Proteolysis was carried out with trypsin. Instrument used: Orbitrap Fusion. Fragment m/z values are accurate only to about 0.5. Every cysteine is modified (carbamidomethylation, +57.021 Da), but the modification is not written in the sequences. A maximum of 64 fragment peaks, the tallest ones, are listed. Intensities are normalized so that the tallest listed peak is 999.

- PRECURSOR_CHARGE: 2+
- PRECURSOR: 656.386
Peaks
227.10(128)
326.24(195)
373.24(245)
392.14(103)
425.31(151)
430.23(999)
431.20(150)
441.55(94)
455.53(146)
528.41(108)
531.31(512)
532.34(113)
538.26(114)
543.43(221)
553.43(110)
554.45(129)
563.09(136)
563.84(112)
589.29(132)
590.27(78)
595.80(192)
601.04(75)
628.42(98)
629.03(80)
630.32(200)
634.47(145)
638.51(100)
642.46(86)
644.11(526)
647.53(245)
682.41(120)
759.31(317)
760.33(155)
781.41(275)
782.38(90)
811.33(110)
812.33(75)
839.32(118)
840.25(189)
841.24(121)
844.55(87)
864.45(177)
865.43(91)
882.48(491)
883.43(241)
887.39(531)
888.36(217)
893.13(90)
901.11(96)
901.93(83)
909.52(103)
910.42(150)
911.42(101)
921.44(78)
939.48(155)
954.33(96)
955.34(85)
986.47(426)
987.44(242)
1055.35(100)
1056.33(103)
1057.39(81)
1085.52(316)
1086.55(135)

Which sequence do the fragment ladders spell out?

The precursor has m/z 656.386 and charge 2+, which gives a neutral mass of 1310.757 Da.

y series, C-terminal residue first, counted from water plus a proton (19.018):
y? 373.24: +354.22 = a gap, not read here
y? 430.23: +56.99 = G
y? 531.31: +101.08 = T
y? 630.32: +99.01 = V
y? 759.31: +128.99 = E
y? 887.39: +128.08 = K/Q
y? 986.47: +99.08 = V
y? 1085.52: +99.05 = V
From the final y ion to the whole peptide (MH+): 226.24 = possibly E + P, or L/I + L/I (order not shown)

From a start of one proton (1.007), the b ions read from the N-terminal end:
b2 227.10: +226.09 = possibly E + P, or L/I + L/I (order not shown)
b3 326.24: +99.14 = V
b4 425.31: +99.07 = V
b5 553.43: +128.12 = K/Q
b6 682.41: +128.98 = E
b7 781.41: +99.00 = V
b8 882.48: +101.07 = T
b9 939.48: +57.00 = G
MH+ - H2O - last b ion: 354.27 = a gap, not read here

Result: <226.09>VV(K/Q)EVTG<354.22>, incomplete where a mass is shown.

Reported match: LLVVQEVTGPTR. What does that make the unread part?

LL accounts for the 226.09 gap (calc. 226.168).
PTR accounts for the 354.22 gap (calc. 354.202).
The whole peptide comes to 1310.756 Da, against 1310.757 measured.

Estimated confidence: 99%
Ions assigned:
227.10,b2
326.24,b3
373.24,y3
425.31,b4
430.23,y4
431.20,y4 iso1
531.31,y5
532.34,y5 iso1
543.43,y10^2+
553.43,b5
630.32,y6
647.53,precursor-18^2+
682.41,b6
759.31,y7
760.33,y7 iso1
781.41,b7
782.38,b7 iso1
864.45,b8-18
882.48,b8
883.43,b8 iso1
887.39,y8
888.36,y8 iso1
921.44,b9-18
939.48,b9
986.47,y9
987.44,y9 iso1
1085.52,y10
1086.55,y10 iso1